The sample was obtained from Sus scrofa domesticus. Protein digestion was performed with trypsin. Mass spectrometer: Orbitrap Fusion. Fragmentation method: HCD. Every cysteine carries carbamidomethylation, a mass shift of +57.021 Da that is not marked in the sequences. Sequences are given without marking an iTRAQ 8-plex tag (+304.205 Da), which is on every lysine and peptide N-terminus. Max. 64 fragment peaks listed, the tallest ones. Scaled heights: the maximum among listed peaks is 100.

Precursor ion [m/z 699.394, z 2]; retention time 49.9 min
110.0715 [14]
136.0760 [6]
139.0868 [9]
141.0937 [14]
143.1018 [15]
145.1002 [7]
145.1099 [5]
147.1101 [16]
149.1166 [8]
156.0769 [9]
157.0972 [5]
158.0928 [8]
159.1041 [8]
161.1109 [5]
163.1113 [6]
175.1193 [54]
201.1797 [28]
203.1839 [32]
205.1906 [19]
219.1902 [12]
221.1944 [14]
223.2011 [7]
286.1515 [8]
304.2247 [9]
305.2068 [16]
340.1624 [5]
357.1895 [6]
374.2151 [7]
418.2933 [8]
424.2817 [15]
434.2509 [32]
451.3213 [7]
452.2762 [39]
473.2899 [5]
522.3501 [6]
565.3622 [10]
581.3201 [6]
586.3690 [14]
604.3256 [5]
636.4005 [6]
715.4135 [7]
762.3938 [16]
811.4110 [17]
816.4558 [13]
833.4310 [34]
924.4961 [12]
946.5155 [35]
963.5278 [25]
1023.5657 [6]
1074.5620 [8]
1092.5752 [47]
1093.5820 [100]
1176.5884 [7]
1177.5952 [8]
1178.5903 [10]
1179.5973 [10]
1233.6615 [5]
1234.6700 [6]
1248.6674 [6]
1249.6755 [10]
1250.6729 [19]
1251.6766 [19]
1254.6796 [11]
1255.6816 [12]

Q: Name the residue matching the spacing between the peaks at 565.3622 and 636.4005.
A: The interval measures 71.0383 and matches alanine (A), residue mass 71.0371.

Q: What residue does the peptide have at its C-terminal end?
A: Arginine, R.

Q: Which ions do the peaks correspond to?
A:
y1-NH3	158.0928
y1	175.1193
b2	565.3622
y5	604.3256
b3	636.4005
y7	762.3938
y8	833.4310
y9	946.5155

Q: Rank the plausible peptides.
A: {"FIAGTGCLVR": "90%"}
Likely co-fragmented peptide: EFTELVAQR (2+, m/z 698.89): y3 374.2151, b2 581.3201, y5 586.3690, y6 715.4135, b4 811.4110, y7 816.4558, b5 924.4961, y8 963.5278, b6 1023.5657